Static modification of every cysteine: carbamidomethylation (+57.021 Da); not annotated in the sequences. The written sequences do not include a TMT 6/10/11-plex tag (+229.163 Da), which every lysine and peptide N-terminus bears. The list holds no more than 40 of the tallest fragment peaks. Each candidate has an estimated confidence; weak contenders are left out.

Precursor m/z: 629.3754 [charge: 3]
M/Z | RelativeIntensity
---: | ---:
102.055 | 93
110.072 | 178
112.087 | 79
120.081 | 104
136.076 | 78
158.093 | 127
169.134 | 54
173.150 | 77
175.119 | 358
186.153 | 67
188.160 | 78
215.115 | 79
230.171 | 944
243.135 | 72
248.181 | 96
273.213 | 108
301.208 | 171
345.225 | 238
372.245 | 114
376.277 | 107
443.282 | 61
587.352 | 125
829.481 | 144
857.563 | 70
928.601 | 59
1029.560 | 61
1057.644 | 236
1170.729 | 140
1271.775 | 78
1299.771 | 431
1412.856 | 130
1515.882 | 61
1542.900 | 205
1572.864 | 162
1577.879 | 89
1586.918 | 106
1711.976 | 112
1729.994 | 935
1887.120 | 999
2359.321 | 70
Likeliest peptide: AAAGKAELELELGR [99%]
Mods: only the fixed ones | Chemical formula: C77[13C]8H146N20[15N]2O25 | Precursor error: +0.3 ppm | Intensity explained: 51% | Cleavages seen: 11 of 13 | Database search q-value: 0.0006 | Taxon: Homo sapiens | Order not shown by the fragments: G4-K5, L12-G13
Peak labels: y1 175.119; y3 345.225; y5 587.352; y7 829.481; y9 1029.560; b1 301.208; b2 372.245; b3 443.282; b5 857.563; b6 928.601; b7 1057.644; b8 1170.729; b9 1299.771; b10 1412.856; y1-NH3 158.093; y2-NH3 215.115; a1 273.213; a9 1271.775; immonium E 102.055; immonium R-NH3 112.087; tag ion 230.171

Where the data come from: Species sampled: Homo sapiens. Sample conditions: strain: iPSC line with NKX2-1 GFP and SFTPC tdTomato reporters; material: iPSC-derived alveolar epithelial type 2 cells; genotype: doxycycline-inducible KRAS G12D in AAVS1; extract: whole proteome; tmt mix: doxycycline vs vehicle. Enzyme: trypsin. Run on Q Exactive HF-X. These are deconvoluted peaks, so an ion of higher charge, the precursor included, can appear at its 1+ m/z.